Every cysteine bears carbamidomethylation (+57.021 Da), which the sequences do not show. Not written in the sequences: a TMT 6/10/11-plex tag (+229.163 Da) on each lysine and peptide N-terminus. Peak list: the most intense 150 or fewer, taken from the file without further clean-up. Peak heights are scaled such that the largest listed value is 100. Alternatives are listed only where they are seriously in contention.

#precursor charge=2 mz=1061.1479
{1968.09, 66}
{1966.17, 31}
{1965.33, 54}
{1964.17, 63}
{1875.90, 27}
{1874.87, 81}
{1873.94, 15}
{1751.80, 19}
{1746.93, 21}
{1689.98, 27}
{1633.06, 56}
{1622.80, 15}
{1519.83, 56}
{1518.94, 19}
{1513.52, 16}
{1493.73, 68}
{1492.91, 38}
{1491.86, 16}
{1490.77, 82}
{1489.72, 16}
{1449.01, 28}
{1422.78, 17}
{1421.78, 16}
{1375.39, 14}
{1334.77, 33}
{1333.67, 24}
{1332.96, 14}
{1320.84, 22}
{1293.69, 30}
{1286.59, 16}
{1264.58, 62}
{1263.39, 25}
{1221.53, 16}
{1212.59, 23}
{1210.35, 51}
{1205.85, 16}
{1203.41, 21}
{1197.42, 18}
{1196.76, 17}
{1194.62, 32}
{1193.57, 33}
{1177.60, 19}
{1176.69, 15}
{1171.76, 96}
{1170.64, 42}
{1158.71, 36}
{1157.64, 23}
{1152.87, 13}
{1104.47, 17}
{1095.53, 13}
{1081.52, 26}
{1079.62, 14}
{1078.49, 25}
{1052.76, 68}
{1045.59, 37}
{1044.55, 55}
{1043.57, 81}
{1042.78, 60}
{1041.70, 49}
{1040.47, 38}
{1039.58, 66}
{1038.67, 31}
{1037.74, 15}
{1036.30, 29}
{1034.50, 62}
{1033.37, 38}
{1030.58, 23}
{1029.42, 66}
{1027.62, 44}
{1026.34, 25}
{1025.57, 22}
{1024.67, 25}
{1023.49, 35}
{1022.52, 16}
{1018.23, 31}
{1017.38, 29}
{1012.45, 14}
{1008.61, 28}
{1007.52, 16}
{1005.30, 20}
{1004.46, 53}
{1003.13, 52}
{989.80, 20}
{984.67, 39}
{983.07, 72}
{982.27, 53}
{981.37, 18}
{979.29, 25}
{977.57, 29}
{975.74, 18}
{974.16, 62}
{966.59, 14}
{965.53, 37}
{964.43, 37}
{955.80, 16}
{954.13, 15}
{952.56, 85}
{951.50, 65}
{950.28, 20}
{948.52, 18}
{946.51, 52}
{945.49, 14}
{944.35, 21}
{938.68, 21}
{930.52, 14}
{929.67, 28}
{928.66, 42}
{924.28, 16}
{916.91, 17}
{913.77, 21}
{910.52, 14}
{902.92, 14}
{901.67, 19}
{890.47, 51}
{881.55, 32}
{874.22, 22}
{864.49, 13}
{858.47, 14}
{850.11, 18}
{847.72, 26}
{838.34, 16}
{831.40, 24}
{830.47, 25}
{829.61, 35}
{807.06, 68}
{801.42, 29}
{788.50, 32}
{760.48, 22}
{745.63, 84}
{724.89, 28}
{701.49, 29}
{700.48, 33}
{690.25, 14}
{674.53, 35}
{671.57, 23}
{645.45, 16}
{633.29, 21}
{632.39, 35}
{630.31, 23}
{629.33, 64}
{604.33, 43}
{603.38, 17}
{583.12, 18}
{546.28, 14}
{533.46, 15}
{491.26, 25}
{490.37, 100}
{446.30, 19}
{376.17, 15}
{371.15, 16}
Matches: {"LKEVLEYNAIGGK": "99%"}
Modified residues: only the fixed ones
Precursor mass error: -0.1 ppm
Explained intensity: 15%
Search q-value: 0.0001
Protein: Farnesyl pyrophosphate synthase (FDPS, P14324)
Organism: Homo sapiens
Measured neutral mass: 2120.281 Da
Order taken from the database: L1-K2
Peak identities:
m/z 376.17: y1
m/z 490.37: y3
m/z 491.26: y3 13C
m/z 603.38: y4
m/z 674.53: y5
m/z 700.48: b2
m/z 788.50: y6
m/z 801.42: a3
m/z 829.61: b3
m/z 910.52: b4-18
m/z 928.66: b4
m/z 929.67: b4 13C
m/z 951.50: y7
m/z 1041.70: b5
m/z 1170.64: b6
m/z 1176.69: y9-17
m/z 1193.57: y9
m/z 1194.62: y9 13C
m/z 1333.67: b7
m/z 1421.78: y11
m/z 1422.78: y11 13C
m/z 1518.94: b9

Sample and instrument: The biological source of the sample is Homo sapiens. Experimental condition: fraction: 5. The digest was prepared with trypsin. Fragmentation by CID; spectra measured on Orbitrap Fusion Lumos. Fragment m/z values are accurate only to about 0.5.